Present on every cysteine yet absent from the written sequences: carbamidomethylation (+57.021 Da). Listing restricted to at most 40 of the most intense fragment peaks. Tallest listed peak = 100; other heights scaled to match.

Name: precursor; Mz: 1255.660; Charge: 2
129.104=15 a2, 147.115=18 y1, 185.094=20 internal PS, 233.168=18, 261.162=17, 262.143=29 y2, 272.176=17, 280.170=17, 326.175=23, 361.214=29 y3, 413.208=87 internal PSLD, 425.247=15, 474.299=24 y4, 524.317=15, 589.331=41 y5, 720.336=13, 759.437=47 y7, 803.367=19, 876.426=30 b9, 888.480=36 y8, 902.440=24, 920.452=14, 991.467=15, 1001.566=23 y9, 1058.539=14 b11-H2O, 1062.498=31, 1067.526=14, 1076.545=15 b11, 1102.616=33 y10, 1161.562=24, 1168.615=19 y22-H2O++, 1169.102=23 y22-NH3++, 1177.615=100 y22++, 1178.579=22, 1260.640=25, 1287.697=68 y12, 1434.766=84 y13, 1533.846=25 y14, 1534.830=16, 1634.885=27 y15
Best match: GVPSLDGSYTVFGQTIEGLDIVDK (confidence 99%)
PTMs: none | Formula: C112H176N26O39 | Theoretical neutral mass: 2509.2588 Da | Order not fixed by the main ion series: G1-V2, P3-Y9, G13-Q14, G18-L19

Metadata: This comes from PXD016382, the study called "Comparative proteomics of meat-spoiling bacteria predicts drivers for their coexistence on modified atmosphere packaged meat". Sample details: material: bacterial cells; medium: meat simulation medium; time: exponential growth phase. The proteins underwent trypsin digestion. Instrument and fragmentation method: Q Exactive HF-X, HCD.